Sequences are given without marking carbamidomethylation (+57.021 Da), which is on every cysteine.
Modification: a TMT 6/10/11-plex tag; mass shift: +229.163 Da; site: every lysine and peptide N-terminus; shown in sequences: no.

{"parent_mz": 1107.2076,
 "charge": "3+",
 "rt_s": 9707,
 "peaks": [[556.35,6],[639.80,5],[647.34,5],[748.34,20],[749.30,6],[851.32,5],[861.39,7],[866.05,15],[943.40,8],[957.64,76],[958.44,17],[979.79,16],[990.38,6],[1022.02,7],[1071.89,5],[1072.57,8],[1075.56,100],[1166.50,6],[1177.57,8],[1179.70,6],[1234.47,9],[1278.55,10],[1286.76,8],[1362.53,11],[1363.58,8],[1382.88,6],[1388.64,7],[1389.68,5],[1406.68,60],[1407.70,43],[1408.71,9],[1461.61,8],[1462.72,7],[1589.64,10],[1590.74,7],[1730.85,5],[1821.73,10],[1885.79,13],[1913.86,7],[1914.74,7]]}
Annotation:
  647.34 y5
  748.34 y6
  861.39 y7
  990.38 y8
  1234.47 y10
  1362.53 y11
  1461.61 y12
  1589.64 y13
  1913.86 y16
  957.64 y16++
  1071.89 y18++
  1179.70 y20++
  1382.88 y23++
  556.35 b3
  1177.57 b8
  1278.55 b9
  639.80 b9++
  1406.68 b10
  1730.85 b13
  866.05 b13++
  979.79 b15++
  1286.76 b20++
  1388.64 b10-H2O
  749.30 y6 isotope
  1363.58 y11 isotope
  1407.70 b10 isotope
  1462.72 y12 isotope
  1590.74 y13 isotope
  1914.74 y16 isotope
Possible peptides:
1. NLVSW(+3.99)ESQTQPQVQVQDEEITEDDLR (0.65)
Measured neutral mass: 3318.601 Da

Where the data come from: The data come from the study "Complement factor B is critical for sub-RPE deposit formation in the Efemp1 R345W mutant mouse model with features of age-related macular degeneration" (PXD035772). In terms of species, the sample is from Mus musculus. Protease: trypsin. The measurements used Orbitrap Fusion Lumos as the mass spectrometer and CID for fragmentation. Fragment m/z values are accurate only to about 0.5.